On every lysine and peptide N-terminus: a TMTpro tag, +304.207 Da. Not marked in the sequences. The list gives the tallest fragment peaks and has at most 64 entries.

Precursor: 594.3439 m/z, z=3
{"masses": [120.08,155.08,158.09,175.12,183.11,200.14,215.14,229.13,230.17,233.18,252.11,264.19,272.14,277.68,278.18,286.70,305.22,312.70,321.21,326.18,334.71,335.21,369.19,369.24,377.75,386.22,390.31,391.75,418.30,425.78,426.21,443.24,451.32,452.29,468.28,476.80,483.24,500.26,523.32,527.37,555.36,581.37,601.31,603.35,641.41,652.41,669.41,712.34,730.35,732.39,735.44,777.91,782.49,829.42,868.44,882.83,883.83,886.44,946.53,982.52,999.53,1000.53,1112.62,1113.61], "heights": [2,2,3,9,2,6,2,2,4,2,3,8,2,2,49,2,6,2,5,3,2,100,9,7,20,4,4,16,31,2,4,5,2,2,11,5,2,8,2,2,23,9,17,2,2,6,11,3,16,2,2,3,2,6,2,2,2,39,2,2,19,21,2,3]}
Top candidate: LHNILGVETGGPGGR (near certain, 99%)
Modified residues: only the fixed ones; Elemental formula: C71[13C]7H130N22[15N]2O23; Monoisotopic mass: 1779.9916 Da; Matched intensity: 79%; Backbone bonds with an ion: 12 of 14; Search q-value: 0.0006; From protein: Dual specificity tyrosine-phosphorylation-regulated kinase 1A (Dyrk1a, Q61214); Location: 423-437
Ions assigned: 175.12: y1, 386.22: y4, 443.24: y5, 500.26: y6, 601.31: y7, 730.35: y8, 829.42: y9, 886.44: y10, 999.53: y11, 1112.62: y12, 418.30: b1, 555.36: b2, 278.18: b2^2+, 669.41: b3, 335.21: b3^2+, 782.49: b4, 391.75: b4^2+, 476.80: b6^2+, 158.09: y1-17, 272.14: y3-17, 369.19: y4-17, 426.21: y5-17, 483.24: y6-17, 712.34: y8-18, 868.44: y10-18, 390.31: a1, 527.37: a2, 641.41: a3, 155.08: int(GP), 252.11: int(HN), 305.22: tag ion, 1000.53: y11 isotope, 1113.61: y12 isotope

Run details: The sample derives from Mus musculus. Conditions of this sample: run type: fraction series; material: neocortex; fraction: basic pH fraction 20. Peptides were generated by digestion with trypsin. How were the spectra acquired? On Orbitrap Exploris 480, using HCD.